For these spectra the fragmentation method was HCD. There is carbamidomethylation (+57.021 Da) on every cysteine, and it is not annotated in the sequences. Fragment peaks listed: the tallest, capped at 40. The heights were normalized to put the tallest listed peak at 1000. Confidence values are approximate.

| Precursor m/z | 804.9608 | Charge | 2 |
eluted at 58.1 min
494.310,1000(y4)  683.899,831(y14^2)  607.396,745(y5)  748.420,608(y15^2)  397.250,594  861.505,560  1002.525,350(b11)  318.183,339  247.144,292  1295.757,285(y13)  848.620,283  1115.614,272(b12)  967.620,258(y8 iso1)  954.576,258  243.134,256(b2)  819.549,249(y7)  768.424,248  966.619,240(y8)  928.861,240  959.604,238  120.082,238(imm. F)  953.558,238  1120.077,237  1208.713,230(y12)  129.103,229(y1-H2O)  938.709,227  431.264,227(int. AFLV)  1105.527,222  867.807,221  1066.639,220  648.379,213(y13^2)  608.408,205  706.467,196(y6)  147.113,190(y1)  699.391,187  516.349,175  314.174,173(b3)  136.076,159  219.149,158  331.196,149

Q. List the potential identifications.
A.
1) IEASGGGAFLVLPLHK (prob. 99%)